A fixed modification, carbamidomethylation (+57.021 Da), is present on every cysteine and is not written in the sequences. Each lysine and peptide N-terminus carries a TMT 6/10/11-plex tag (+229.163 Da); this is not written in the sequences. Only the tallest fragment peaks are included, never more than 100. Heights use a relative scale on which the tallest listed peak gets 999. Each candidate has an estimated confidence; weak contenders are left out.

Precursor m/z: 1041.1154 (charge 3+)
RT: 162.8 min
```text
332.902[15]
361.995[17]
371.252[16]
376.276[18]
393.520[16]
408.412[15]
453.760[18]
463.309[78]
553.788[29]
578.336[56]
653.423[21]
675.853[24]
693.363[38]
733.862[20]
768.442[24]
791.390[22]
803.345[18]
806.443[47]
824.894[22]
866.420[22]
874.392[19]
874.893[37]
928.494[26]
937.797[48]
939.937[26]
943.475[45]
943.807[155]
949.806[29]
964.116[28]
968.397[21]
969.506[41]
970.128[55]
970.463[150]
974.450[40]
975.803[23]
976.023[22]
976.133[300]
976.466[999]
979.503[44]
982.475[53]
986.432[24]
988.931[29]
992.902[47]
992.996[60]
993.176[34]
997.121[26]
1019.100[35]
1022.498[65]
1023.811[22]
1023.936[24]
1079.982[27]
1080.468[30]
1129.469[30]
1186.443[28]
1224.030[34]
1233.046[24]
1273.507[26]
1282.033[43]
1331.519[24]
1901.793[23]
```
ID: LLNT[+79.9663]DLS[+79.9663]NDS[+79.9663]NDMIHYIDDSK
Assignment confidence: strong, 85%
Close rivals: other (very weak, 15%)
Mass error: +1.2 ppm; Share of listed intensity explained: 15%; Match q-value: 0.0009; Protein match: phosphatidylinositol 3-kinase (PF3D7_0515300, Q8I3V5); Position in protein: 1536-1556; Organism: Plasmodium falciparum
Annotation:
y1+: 376.28
y2+: 463.31
y7++: 553.79
y3+: 578.34
b4-H3PO4+: 653.42
y9++: 675.85
y4+: 693.36
b5-H3PO4+: 768.44
y5+: 806.44
y12-H3PO4++: 824.89
b5+: 866.42
y6+: 969.51
b6+: 979.50
b7-NH3+: 1129.47

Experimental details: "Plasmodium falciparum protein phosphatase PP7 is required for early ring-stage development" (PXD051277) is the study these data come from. The biological material was derived from Plasmodium falciparum 3D7. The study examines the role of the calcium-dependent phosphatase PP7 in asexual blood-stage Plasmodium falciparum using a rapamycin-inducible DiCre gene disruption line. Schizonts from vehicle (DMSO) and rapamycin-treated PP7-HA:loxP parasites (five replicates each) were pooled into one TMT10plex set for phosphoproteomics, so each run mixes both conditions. Recorded for this sample: strain: 3D7 DiCre PP7-HA:loxP; material: schizonts (saponin-lysed parasite pellet); medium: RPMI 1640 with Albumax II in human erythrocytes; extract: SMOAC phosphopeptide enrichment, basic reversed-phase fractionation; tmt channels: vehicle (DMSO) vs rapamycin-induced PP7 disruption, 5 each; fraction: fraction 4. The proteins had been digested by trypsin. Precursors were fragmented using CID; instrument: Orbitrap Eclipse.